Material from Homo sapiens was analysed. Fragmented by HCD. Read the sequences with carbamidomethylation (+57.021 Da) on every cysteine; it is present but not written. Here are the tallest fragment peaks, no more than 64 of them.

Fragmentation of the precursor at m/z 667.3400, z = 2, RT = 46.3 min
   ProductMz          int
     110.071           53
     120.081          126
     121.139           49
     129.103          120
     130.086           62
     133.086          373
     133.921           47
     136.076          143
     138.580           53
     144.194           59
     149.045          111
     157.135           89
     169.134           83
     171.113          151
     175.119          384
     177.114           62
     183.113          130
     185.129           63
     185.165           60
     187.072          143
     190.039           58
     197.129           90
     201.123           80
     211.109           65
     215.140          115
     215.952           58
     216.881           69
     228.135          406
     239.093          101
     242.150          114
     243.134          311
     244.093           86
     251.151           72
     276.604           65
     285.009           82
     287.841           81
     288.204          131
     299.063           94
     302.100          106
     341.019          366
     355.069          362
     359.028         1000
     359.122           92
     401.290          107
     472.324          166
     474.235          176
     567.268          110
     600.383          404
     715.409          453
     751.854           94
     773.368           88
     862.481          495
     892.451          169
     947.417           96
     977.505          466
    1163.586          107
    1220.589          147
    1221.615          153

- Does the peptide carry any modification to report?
  Nope.

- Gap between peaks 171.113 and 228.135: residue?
  The separation is 57.022, consistent with glycine (G) at residue mass 57.021.

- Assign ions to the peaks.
  - y1 +R, 175.119
- y2 +L, 288.204
- y3 +L, 401.290
- y4 +A, 472.324
- y5 +Q, 600.383
- y6 +D, 715.409
- y7 +F, 862.481
- y8 +D, 977.505
- y11 +GGE, 1220.589
- b2 +LG, 171.113
- b3 +G, 228.135
- int(GGE), 244.093
- int(GED), 302.100
- int(GGED), 359.122
- Imm-F, 120.081

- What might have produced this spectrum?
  {"LGGEDFDQALLR": "very strong, 99%"}

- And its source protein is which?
  Stress-70 protein, mitochondrial (HSPA9, P38646), residues 273 to 284.

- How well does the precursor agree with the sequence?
  The expected m/z is 667.3410, making the error -1.4 ppm.

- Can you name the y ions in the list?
  y1, y2, y3, y4, y5, y6, y7, y8 and y11.